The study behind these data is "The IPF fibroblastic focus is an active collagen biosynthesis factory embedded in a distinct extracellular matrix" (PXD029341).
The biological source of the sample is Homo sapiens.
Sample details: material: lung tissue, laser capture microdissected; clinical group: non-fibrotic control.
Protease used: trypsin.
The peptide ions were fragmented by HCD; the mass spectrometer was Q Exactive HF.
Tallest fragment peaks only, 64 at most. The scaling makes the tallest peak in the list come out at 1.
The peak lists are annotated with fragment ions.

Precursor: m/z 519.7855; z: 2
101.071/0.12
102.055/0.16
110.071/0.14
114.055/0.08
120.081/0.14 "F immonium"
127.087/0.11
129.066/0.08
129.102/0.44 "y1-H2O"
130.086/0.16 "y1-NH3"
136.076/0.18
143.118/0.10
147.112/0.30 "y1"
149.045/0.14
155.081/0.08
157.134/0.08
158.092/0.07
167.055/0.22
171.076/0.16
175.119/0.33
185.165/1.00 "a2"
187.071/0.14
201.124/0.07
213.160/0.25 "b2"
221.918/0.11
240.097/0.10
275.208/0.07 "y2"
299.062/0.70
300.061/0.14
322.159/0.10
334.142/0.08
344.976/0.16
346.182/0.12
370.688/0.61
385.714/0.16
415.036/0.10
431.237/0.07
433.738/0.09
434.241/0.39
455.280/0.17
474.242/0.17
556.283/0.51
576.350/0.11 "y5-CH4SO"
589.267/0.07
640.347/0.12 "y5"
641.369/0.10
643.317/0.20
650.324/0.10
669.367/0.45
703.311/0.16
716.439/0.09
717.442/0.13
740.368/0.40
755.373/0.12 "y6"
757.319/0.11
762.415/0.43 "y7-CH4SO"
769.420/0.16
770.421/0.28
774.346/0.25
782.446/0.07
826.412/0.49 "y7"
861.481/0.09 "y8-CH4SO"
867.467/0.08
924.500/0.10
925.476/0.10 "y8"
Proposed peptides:
  LVADFM(+15.99)AKK | 99%
Monoisotopic mass: 1037.5580 Da; Error: -1.4 ppm; Matched intensity: 30%; Backbone bonds with an ion: 6 of 8; Precursor neutral mass: 1037.556 Da; Order not shown by the fragments: F5-A7